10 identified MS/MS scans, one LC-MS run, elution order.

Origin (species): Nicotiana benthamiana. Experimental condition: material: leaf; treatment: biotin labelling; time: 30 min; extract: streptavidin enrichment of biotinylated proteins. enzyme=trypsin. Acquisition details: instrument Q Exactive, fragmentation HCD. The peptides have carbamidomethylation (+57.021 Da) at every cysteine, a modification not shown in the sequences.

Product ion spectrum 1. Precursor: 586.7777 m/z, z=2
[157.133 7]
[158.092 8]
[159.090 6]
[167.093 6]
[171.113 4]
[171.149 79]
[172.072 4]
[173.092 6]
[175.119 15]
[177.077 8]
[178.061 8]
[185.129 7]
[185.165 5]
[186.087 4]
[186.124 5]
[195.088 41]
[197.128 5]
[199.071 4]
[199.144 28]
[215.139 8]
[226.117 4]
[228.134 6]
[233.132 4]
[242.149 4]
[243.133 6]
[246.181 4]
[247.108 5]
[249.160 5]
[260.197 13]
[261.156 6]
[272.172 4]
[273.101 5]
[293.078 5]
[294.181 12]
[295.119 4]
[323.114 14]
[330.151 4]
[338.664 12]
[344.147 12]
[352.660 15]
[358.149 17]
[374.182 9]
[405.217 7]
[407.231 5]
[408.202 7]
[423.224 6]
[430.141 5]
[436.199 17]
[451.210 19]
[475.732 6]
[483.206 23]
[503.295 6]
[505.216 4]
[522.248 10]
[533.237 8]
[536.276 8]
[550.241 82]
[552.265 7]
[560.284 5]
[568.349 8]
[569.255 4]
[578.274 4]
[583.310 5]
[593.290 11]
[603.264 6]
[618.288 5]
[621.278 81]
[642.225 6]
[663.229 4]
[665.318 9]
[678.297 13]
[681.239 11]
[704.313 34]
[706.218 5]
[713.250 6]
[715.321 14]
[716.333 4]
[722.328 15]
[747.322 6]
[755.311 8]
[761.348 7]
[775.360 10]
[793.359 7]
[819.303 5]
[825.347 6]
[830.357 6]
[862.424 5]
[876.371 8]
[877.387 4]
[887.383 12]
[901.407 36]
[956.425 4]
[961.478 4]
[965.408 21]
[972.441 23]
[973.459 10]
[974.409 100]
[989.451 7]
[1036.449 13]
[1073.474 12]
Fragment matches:
294.181 y2 +FK
423.224 y3 +E
552.265 y4 +E
715.321 y5 +Y
830.357 y6 +D
887.383 y7 +G
974.409 y8 +S
1073.474 y9 +V
199.144 b2 +VV
405.217 y3-H2O
171.149 a2
Proposed sequence: VVSGDYEEFK
Confidence: very high
Runners-up: none close
Order not fixed by the main ion series: F9-K10

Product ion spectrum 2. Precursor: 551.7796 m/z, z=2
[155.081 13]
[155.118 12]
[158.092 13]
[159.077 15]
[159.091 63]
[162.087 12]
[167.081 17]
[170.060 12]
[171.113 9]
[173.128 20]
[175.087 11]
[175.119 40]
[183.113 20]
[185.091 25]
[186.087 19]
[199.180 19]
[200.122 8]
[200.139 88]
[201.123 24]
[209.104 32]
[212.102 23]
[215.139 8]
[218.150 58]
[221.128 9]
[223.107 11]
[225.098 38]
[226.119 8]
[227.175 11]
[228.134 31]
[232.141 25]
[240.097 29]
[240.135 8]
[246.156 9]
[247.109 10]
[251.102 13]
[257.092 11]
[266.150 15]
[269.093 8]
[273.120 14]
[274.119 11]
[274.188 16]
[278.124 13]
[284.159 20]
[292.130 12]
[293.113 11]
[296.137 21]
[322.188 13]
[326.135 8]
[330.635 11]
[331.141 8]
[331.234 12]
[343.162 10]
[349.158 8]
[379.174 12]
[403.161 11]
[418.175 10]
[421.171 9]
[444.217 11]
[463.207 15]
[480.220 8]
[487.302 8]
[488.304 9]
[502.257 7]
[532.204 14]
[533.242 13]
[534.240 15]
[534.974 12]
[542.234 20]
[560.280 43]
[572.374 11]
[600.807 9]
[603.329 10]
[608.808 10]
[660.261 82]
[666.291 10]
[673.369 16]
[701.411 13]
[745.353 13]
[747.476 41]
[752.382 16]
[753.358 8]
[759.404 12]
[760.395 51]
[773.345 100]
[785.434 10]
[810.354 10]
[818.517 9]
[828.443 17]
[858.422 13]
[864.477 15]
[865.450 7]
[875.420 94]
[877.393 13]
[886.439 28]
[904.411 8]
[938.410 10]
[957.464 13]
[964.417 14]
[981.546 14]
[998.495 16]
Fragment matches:
175.119 y1 +R
232.141 y2 +G
560.280 y5 +NVD
673.369 y6 +L
760.395 y7 +S
875.420 y8 +D
228.134 b2 +NL
343.162 b3 +D
158.092 y1-NH3
326.135 b3-NH3
200.139 a2
Proposed sequence: NLDSLNVDGR
Confidence: very high
Runners-up: none close
Order not fixed by the main ion series: N1-L2, N6-D8

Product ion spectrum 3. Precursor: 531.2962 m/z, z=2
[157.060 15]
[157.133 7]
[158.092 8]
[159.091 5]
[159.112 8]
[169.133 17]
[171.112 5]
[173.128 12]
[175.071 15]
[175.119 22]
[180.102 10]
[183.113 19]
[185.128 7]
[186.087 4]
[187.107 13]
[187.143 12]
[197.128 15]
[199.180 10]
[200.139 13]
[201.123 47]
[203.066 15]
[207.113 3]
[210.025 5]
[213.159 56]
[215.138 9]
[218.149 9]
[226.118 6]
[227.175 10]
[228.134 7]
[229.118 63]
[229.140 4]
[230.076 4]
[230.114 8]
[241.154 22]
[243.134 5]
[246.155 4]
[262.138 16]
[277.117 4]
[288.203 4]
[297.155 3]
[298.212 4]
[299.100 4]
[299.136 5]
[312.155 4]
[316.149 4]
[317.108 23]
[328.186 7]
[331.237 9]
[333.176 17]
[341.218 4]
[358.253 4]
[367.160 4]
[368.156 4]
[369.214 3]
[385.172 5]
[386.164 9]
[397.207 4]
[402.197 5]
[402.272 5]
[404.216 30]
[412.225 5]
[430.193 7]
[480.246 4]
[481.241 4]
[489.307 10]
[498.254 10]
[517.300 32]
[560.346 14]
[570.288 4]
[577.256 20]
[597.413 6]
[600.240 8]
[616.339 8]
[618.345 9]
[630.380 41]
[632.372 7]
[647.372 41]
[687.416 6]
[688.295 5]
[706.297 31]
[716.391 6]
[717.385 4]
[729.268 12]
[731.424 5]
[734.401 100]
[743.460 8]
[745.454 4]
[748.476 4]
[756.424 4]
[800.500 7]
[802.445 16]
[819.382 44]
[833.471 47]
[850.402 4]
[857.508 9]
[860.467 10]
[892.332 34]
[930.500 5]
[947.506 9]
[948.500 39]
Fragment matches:
218.149 y2 +AK
331.237 y3 +L
402.272 y4 +A
489.307 y5 +S
560.346 y6 +A
647.372 y7 +S
734.401 y8 +S
833.471 y9 +V
948.500 y10 +D
229.118 b2 +LD
328.186 b3 +V
200.139 y2-H2O
716.391 y8-H2O
717.385 y8-NH3
930.500 y10-H2O
397.207 b4-H2O
201.123 a2
230.114 int(ASA)
Proposed sequence: LDVSSASALAK
Confidence: very high
Runners-up: none close
Protein match: Protein TRIGALACTOSYLDIACYLGLYCEROL 4, chloroplastic (LOC104218682, A0A1U7VYR8)
Order not fixed by the main ion series: A10-K11

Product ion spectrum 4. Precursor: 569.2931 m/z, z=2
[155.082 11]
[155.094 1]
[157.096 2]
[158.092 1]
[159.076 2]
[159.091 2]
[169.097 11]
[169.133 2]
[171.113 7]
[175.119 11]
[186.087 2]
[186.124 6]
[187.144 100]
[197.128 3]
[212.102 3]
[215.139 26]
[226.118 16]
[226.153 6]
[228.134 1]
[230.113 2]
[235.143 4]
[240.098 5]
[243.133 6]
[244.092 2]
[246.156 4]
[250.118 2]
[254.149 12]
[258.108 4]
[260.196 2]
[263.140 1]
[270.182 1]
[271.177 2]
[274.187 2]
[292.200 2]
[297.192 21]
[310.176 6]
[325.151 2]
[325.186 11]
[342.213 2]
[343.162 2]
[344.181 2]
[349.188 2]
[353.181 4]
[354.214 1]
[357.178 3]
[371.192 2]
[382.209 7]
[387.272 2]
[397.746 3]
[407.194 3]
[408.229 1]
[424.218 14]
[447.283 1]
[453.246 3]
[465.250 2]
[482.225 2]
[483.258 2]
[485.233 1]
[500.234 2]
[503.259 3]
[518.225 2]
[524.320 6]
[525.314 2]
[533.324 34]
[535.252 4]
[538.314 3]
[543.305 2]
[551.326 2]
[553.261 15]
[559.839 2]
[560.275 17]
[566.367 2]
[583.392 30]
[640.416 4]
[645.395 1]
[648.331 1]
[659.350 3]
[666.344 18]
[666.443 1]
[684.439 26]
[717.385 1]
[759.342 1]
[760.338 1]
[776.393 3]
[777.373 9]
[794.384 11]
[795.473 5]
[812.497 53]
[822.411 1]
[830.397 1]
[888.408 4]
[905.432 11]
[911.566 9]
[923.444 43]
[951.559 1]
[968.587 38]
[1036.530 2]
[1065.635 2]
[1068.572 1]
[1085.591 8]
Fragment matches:
310.176 y2 +YK
424.218 y3 +N
553.261 y4 +E
666.344 y5 +L
923.444 y7 +EQ
1036.530 y8 +L
215.139 b2 +TL
344.181 b3 +E
407.194 y3-NH3
535.252 y4-H2O
648.331 y5-H2O
776.393 y6-H2O
777.373 y6-NH3
905.432 y7-H2O
197.128 b2-H2O
187.144 a2
353.181 int(LEQ-H2O)
357.178 int(LEN)
371.192 int(LEQ)
485.233 int(QLEN)
500.234 int(EQLE)
Proposed sequence: TLEQLENYK
Confidence: very high
Runners-up: none close
Order not fixed by the main ion series: Y8-K9
Apparently also in the isolation window: APGVQTPVIVR/2 at m/z 568.84, with b2 169.097, y1 175.119, b3 226.118, y2 274.187, b4 325.186, y3 387.272, b5 453.246, y5 583.392, y6 684.439, y7 812.497, y8 911.566, y9 968.587, y10 1065.635

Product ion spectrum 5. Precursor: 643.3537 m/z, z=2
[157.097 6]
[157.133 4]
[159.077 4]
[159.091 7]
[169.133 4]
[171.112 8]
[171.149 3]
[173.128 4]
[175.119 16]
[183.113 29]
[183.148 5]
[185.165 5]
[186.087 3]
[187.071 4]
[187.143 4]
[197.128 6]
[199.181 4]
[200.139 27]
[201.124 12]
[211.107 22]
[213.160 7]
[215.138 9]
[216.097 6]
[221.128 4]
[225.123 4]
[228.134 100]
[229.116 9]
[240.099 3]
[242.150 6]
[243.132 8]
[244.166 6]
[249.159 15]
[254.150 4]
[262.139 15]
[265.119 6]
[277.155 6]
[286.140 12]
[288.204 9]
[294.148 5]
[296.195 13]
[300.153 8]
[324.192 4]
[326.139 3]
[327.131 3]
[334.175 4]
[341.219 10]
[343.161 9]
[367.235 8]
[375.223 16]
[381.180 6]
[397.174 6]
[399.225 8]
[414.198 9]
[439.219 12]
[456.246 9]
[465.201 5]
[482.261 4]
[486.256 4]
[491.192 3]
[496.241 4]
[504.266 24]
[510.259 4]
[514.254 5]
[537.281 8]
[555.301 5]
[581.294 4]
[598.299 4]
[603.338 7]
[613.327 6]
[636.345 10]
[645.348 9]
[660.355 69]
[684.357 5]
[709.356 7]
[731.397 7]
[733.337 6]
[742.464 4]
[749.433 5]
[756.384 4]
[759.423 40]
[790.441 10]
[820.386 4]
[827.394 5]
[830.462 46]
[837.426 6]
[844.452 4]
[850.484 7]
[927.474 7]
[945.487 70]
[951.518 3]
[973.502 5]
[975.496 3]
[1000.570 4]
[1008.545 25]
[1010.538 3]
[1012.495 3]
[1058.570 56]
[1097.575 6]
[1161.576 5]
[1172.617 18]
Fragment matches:
262.139 y2 +DK
375.223 y3 +L
504.266 y4 +E
603.338 y5 +V
660.355 y6 +G
759.423 y7 +V
830.462 y8 +A
945.487 y9 +D
1058.570 y10 +L
1172.617 y11 +N
228.134 b2 +LN
341.219 b3 +L
456.246 b4 +D
486.256 y4-H2O
927.474 y9-H2O
211.107 b2-NH3
324.192 b3-NH3
439.219 b4-NH3
510.259 b5-NH3
200.139 a2
157.097 int(VG)
159.077 int(DA-CO)
171.112 int(AV)
187.071 int(DA)
201.124 int(LD-CO)
215.138 int(EL-CO)
225.123 int(EL-H2O)
229.116 int(LD)
243.132 int(EL)
286.140 int(DAV)
300.153 int(LDA)
343.161 int(NLD)
399.225 int(LDAV)
414.198 int(NLDA)
Proposed sequence: LNLDAVGVELDK
Confidence: very high
Runners-up: none close
Order not fixed by the main ion series: D11-K12

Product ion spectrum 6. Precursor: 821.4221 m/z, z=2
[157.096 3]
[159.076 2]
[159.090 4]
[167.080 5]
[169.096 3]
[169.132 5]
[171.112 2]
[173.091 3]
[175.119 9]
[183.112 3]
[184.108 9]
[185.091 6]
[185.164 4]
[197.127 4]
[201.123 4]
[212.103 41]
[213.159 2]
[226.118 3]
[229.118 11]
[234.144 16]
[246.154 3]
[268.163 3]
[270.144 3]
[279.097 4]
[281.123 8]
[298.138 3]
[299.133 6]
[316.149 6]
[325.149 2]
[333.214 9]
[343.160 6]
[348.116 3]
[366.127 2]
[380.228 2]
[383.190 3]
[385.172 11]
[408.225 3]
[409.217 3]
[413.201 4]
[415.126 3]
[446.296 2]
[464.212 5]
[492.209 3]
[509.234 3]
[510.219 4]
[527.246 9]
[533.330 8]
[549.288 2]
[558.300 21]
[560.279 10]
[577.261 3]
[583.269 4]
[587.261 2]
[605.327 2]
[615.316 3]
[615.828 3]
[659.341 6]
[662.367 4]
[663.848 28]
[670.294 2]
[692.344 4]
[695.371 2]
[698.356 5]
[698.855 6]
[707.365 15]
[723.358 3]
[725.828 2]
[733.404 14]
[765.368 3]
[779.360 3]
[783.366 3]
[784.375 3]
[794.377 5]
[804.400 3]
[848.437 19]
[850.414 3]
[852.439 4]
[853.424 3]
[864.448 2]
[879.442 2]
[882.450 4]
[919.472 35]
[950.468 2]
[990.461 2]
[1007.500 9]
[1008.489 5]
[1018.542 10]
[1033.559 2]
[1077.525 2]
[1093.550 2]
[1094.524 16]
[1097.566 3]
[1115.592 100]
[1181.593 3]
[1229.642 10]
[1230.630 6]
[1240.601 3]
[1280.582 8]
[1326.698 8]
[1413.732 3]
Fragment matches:
234.144 y2 +SK
333.214 y3 +V
446.296 y4 +I
533.330 y5 +S
662.367 y6 +E
733.404 y7 +A
848.437 y8 +D
919.472 y9 +A
1018.542 y10 +V
1115.592 y11 +P
558.300 y11++
1229.642 y12 +N
615.316 y12++
1326.698 y13 +P
663.848 y13++
1413.732 y14 +S
707.365 y14++
229.118 b2 +LD
316.149 b3 +S
413.201 b4 +P
527.246 b5 +N
723.358 b7 +PV
1097.566 y11-H2O
549.288 y11-H2O++
698.356 y14-H2O++
698.855 y14-NH3++
298.138 b3-H2O
509.234 b5-H2O
510.219 b5-NH3
201.123 a2
695.371 a7
157.096 int(SP-CO)
167.080 int(SP-H2O)
169.132 int(PV-CO)
171.112 int(VA)
184.108 int(PN-CO)
185.091 int(SP)
185.164 int(IV-CO)
197.127 int(PV)
212.103 int(PN)
213.159 int(IV)
268.163 int(PVA)
281.123 int(SPN-H2O)
299.133 int(SPN)
383.190 int(PVAD)
408.225 int(PNPV)
583.269 int(PVADAE)
Proposed sequence: LDSPNPVADAESIVSK
Confidence: very high
Runners-up: none close
Order not fixed by the main ion series: L1-D2, S15-K16

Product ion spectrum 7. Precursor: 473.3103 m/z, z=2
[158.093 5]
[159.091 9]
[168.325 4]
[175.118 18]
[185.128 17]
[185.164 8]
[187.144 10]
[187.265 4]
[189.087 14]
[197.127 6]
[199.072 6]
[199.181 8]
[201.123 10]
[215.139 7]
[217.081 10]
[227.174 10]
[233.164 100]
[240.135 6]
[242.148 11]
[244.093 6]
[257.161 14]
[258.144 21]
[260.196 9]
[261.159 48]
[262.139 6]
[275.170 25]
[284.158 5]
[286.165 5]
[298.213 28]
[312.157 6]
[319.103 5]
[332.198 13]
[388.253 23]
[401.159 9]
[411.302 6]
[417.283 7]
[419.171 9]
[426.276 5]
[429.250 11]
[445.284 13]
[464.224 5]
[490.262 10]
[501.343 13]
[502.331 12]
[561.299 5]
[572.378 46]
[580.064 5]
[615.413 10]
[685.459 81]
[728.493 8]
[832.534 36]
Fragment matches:
275.170 y2 +QK
388.253 y3 +L
501.343 y4 +L
572.378 y5 +A
685.459 y6 +L
832.534 y7 +F
261.159 b2 +IF
445.284 b4 +LA
257.161 y2-H2O
258.144 y2-NH3
233.164 a2
417.283 a4
185.128 int(LA)
199.181 int(LL-CO)
227.174 int(LL)
242.148 int(LQ)
298.213 int(LAL)
332.198 int(FLA)
Proposed sequence: IFLALLQK
Confidence: very high
Runners-up: none close
Order not fixed by the main ion series: Q7-K8

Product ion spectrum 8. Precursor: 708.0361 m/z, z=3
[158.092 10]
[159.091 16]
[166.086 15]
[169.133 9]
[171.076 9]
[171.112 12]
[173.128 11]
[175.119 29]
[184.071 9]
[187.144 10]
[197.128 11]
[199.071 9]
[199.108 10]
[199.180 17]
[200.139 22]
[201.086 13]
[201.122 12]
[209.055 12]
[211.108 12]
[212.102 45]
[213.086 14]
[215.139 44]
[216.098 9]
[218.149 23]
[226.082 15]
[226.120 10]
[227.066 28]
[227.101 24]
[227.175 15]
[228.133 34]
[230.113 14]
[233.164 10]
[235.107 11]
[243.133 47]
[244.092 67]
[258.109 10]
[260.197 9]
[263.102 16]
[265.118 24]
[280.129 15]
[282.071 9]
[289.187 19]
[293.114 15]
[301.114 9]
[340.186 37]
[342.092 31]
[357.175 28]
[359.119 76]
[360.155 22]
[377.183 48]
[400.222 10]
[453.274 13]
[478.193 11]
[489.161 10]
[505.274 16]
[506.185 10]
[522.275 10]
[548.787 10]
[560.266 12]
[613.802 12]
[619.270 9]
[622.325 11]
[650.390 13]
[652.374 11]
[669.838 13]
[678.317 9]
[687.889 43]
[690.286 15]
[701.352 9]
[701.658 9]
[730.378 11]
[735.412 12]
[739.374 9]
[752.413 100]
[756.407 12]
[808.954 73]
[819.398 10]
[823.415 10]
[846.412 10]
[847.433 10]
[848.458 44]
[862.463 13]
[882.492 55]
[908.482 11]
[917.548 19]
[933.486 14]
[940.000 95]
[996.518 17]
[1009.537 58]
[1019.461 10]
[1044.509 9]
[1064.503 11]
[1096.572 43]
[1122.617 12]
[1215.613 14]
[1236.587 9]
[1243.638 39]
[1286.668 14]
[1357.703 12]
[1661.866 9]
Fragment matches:
218.149 y2 +AK
289.187 y3 +A
650.390 y6 +TFL
917.548 y9 +PGI
652.374 y12++ +TRE
687.889 y13++ +A
752.413 y14++ +E
808.954 y15++ +I
882.492 y16++ +F
940.000 y17++ +D
244.092 b2 +DQ
359.119 b3 +D
506.185 b4 +F
619.270 b5 +I
200.139 y2-H2O
201.122 y2-NH3
226.082 b2-H2O
227.066 b2-NH3
342.092 b3-NH3
489.161 b4-NH3
216.098 a2
478.193 a4
Proposed sequence: DQDFIEATREPGITFLAAK
Confidence: high
Runners-up: none close
Order not fixed by the main ion series: D1-Q2, T8-E10, P11-I13, T14-L16, A18-K19

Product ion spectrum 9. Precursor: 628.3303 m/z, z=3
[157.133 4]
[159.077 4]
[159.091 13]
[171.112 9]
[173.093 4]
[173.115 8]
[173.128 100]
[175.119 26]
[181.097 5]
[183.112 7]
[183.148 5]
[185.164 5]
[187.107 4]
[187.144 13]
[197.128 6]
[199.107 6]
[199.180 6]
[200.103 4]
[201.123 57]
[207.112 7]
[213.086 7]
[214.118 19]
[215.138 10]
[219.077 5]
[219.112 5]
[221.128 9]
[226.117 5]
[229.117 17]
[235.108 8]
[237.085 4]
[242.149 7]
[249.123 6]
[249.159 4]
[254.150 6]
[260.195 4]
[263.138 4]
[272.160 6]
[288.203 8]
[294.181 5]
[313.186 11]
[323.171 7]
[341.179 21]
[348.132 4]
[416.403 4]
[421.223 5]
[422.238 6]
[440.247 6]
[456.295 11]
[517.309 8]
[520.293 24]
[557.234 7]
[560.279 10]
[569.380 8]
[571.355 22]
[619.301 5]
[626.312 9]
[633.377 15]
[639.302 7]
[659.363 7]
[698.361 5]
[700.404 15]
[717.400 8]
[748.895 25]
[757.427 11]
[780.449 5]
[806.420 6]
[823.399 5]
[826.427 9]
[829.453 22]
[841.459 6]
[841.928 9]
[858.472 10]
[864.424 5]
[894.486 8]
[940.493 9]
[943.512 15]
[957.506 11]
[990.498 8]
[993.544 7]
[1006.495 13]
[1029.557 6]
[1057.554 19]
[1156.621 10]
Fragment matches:
175.119 y1 +R
421.223 y3 +M[+15.9949]V
520.293 y4 +V
633.377 y5 +I
780.449 y6 +F
894.486 y7 +N
1057.554 y8 +Y
1156.621 y9 +V
748.895 y12++ +PDK
806.420 y13++ +D
841.928 y14++ +A
201.123 b2 +SL
272.160 b3 +A
826.427 b8
456.295 y4-CH4SO
569.380 y5-CH4SO
183.112 b2-H2O
254.150 b3-H2O
173.128 a2
341.179 int(PDK)
440.247 int(PDKV)
Proposed sequence: SLADPDKVYNFIVM[+15.9949]VR
Confidence: very high
Runners-up: none close
Protein match: Glutathione S-transferase (GSTU4, F8UV60)
Order not fixed by the main ion series: S1-L2, P5-K7, M14-V15

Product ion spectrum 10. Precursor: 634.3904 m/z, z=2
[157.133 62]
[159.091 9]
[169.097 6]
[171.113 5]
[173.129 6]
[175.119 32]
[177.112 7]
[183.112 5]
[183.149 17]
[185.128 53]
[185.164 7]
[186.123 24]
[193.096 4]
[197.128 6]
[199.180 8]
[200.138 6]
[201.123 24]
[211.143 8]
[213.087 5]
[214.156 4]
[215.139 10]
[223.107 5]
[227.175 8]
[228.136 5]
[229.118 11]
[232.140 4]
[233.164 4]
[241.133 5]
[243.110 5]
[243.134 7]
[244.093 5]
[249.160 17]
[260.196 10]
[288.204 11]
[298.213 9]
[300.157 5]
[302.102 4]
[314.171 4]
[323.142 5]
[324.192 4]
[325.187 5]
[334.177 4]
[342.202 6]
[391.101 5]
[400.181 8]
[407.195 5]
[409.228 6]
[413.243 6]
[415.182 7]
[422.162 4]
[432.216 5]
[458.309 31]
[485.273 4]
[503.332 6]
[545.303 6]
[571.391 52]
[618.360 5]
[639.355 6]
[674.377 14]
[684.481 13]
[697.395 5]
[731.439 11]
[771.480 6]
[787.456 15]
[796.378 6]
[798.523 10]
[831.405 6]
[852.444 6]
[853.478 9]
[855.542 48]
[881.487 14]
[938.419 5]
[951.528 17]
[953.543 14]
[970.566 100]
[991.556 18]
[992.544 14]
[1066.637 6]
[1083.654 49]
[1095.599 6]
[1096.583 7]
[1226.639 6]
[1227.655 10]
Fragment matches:
175.119 y1 +R
288.204 y2 +I
458.309 y4 +GL
571.391 y5 +L
684.481 y6 +I
970.566 y9 +NGD
1083.654 y10 +L
185.128 b2 +AL
298.213 b3 +L
697.395 b7
953.543 y9-NH3
1066.637 y10-NH3
157.133 a2
171.113 int(LG)
199.180 int(LL-CO)
200.138 int(LN-CO)
201.123 int(DI-CO)
227.175 int(LL)
228.136 int(LN)
229.118 int(DI)
342.202 int(DIL)
400.181 int(LNGD)
Proposed sequence: ALLNGDILGLIR
Confidence: very high
Runners-up: none close
Protein match: Aldehyde dehydrogenase-like (LOC107802760, A0AC58TTR4)
Order not fixed by the main ion series: A1-L2, N4-D6, G9-L10
Apparently also in the isolation window: NPLNYTQVSVIADDILK/3 at m/z 635.01, with y2 260.196, b3 325.187, y6 674.377, y7 787.456, b7 831.405